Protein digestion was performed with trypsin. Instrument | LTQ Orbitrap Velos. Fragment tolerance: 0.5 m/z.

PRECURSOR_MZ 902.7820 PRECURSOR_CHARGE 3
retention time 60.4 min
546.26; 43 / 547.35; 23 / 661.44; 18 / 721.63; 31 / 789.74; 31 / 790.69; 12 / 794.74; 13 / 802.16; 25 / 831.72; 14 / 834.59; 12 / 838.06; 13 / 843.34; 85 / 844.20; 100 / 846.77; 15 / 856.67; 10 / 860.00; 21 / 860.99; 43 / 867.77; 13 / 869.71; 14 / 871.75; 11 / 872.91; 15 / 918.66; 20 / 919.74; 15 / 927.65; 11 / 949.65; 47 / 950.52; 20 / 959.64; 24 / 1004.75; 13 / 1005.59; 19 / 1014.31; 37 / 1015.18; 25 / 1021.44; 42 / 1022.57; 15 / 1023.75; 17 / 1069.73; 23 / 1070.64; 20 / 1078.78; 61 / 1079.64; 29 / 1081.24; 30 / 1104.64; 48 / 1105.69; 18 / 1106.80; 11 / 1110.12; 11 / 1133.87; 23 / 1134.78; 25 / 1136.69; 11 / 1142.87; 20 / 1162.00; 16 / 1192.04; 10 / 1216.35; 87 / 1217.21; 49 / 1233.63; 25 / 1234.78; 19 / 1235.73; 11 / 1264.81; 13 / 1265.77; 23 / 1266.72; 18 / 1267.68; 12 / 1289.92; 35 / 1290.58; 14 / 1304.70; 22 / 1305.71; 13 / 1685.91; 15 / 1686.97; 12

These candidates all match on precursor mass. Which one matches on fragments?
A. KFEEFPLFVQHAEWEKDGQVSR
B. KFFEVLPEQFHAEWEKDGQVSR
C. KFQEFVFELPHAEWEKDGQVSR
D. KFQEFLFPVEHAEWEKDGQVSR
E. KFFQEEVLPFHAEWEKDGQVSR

KFFQEEVLPFHAEWEKDGQVSR, listed as E.

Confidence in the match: 99%
Assignments: {"546.26": "y5", "661.44": "y6", "789.74": "y7", "918.66": "y8", "1104.64": "y9", "1233.63": "y10", "1304.70": "y11", "721.63": "y12^2", "1685.91": "y14", "843.34": "y14^2", "949.65": "y16^2", "1014.31": "y17^2", "1078.78": "y18^2", "1142.87": "y19^2", "1216.35": "y20^2", "1289.92": "y21^2", "1021.44": "b8", "1265.77": "b10", "802.16": "b13^2", "959.64": "b15^2", "1023.75": "b16^2", "1081.24": "b17^2", "834.59": "y14-18^2", "1069.73": "y18-18^2", "790.69": "y7 M+1", "919.74": "y8 M+1", "1022.57": "b8 M+1", "1105.69": "y9 M+1", "1234.78": "y10 M+1", "1305.71": "y11 M+1", "1686.97": "y14 M+1"}